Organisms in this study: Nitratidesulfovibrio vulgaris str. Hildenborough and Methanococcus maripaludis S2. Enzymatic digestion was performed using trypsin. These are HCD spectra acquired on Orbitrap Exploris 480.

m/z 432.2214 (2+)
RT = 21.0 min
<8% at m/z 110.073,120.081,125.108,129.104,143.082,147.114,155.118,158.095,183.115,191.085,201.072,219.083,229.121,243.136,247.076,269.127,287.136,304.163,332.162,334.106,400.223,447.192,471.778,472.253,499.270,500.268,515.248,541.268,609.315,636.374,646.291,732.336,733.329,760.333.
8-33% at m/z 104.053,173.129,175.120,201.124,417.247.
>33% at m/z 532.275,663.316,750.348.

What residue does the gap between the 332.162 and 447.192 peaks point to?
The step is 115.030; aspartate (D) has residue mass 115.027 and matches it.

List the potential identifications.
1. LSMDLER 99%

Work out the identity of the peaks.
104.05 imm(M) | 158.10 y(1)-NH3 | 173.13 a(2) | 175.12 y(1) | 183.12 b(2)-H2O | 191.09 int SM-CO | 201.07 int SM-H2O | 201.12 b(2) | 219.08 int SM | 229.12 int DL | 243.14 int LE | 247.08 int MD | 287.14 y(2)-NH3 | 304.16 y(2) | 332.16 b(3) | 334.11 int SMD | 400.22 y(3)-NH3 | 417.25 y(3) | 447.19 b(4) | 515.25 y(4)-NH3 | 532.28 y(4) | 646.29 y(5)-NH3 | 663.32 y(5) | 732.34 y(6)-H2O | 750.35 y(6)

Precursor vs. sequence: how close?
The error is +7.4 ppm relative to the theoretical m/z of 432.2182.

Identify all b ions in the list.
b2, b3 and b4.

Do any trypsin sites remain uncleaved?
There are none.

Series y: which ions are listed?
y1, y2, y3, y4, y5 and y6.